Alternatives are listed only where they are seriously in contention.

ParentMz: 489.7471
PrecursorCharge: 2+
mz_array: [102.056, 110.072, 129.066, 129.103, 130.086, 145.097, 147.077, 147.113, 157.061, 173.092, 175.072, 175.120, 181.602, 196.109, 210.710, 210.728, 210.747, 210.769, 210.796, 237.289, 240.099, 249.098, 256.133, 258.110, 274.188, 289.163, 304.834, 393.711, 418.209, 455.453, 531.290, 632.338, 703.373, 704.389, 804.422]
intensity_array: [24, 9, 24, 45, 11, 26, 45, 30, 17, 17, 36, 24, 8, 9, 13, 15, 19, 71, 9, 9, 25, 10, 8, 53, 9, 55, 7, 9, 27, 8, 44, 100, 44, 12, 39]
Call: SSTATLENR, 0.99
Mods: none
Precursor mass error: +1.9 ppm
Cleavages seen: 7 of 8
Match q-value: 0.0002
Source protein: DNA translocase SftA (sftA, C0SP86)
Measured neutral mass: 977.480 Da
Peak annotations:
175.120,y1
289.163,y2
418.209,y3
531.290,y4
632.338,y5
703.373,y6
804.422,y7
175.072,b2
393.711,y7-18(2+)
157.061,b2-18
258.110,b3-18
147.077,a2
145.097,TA-28 internal
173.092,TA internal
102.056,E immonium

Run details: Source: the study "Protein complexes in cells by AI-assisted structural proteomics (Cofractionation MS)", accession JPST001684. The sample material stems from Bacillus subtilis subsp. subtilis str. 168. The proteins underwent trypsin digestion. The instrument used was Q Exactive.